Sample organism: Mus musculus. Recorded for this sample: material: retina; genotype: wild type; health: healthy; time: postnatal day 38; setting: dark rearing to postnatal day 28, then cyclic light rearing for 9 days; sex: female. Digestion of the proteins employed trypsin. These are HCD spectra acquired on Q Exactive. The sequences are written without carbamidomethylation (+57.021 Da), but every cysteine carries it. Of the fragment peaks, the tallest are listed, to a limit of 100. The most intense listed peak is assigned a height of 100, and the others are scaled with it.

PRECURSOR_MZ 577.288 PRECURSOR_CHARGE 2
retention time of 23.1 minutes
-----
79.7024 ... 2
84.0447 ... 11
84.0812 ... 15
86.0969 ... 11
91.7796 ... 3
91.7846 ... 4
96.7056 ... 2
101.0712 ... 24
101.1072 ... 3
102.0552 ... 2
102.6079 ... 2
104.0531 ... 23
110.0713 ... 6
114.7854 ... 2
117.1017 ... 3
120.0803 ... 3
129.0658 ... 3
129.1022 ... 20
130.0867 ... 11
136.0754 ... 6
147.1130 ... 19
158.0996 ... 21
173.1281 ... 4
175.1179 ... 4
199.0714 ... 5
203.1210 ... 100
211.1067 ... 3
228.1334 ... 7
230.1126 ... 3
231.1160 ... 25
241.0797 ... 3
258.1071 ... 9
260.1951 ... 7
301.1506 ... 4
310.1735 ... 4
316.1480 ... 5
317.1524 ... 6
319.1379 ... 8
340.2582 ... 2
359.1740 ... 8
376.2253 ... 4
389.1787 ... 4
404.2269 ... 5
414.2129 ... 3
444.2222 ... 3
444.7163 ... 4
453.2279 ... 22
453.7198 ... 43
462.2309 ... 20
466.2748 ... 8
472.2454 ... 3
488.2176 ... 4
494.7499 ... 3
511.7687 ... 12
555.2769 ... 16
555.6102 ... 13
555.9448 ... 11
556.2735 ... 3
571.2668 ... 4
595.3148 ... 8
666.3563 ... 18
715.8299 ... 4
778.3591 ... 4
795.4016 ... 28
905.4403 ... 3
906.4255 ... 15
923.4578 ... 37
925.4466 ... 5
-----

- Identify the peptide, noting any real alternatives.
  MVQEAERYK (confidence 99%)

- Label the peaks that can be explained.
  m/z 84.0447: Imm-E-H2O
m/z 84.0812: Imm-K-NH3
m/z 101.0712: Imm-Q
m/z 101.1072: Imm-K
m/z 102.0552: Imm-E
m/z 104.0531: Imm-M
m/z 129.1022: y1-H2O+
m/z 130.0867: y1-NH3+
m/z 136.0754: Imm-Y
m/z 147.1130: y1+
m/z 203.1210: a2+
m/z 228.1334: internal VQ
m/z 230.1126: internal QE-CO
m/z 231.1160: b2+
m/z 258.1071: internal QE
m/z 310.1735: y2+
m/z 359.1740: b3+
m/z 453.2279: y7-H2O++
m/z 453.7198: y7-NH3++
m/z 462.2309: y7++
m/z 466.2748: y3+
m/z 488.2176: b4+
m/z 511.7687: y8++
m/z 595.3148: y4+
m/z 666.3563: y5+
m/z 778.3591: y6-NH3+
m/z 795.4016: y6+
m/z 905.4403: y7-H2O+
m/z 906.4255: y7-NH3+
m/z 923.4578: y7+

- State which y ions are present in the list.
  y1, y2, y3, y4, y5, y6, y7 and y8.

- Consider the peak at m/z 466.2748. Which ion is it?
  m/z 466.2748 is due to y3+, that is, the last 3 residues (RYK), charge 1+.